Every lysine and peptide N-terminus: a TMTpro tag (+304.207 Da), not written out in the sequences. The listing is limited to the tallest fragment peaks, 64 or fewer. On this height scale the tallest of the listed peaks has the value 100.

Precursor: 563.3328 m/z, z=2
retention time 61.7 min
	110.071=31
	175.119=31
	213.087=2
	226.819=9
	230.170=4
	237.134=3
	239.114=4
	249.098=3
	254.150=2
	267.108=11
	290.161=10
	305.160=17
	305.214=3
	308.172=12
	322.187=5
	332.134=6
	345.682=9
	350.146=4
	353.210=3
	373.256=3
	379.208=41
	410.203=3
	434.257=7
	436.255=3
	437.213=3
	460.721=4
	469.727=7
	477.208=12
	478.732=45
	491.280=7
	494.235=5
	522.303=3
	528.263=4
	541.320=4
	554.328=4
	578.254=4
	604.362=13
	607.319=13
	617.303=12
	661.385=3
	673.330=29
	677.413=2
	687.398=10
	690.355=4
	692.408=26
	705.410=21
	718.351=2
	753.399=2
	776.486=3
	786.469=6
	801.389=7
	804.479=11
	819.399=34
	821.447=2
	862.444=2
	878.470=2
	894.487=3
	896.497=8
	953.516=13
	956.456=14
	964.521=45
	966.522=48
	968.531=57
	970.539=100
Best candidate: EGLTVFR, confident
Formula: C45[13C]7H85N11[15N]2O14
Calculated monoisotopic mass: 1124.6514 Da
Precursor mass error: -0.4 ppm
Observed mass: 1124.651 Da
Order not shown by the fragments: none
Fragment assignments: 175.12: y1 | 305.16: y2-NH3 | 305.21: whole tag | 322.19: y2 | 434.26: b1 | 491.28: b2 | 522.30: y4 | 554.33: precursor-H2O^2 | 604.36: b3 | 677.41: a4 | 687.40: b4-H2O | 692.41: y6 | 705.41: b4 | 776.49: a5 | 786.47: b5-H2O | 804.48: b5

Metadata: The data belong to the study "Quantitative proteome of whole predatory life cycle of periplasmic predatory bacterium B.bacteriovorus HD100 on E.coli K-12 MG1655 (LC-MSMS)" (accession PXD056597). The biological material was derived from Bdellovibrio bacteriovorus HD100. Conditions of this sample: strain: HD100 and K-12 MG1655; material: cell pellet; genotype: wild type; medium: Ca/HEPES buffer. Peptides were generated by digestion with trypsin. The instrument was Orbitrap Fusion Lumos.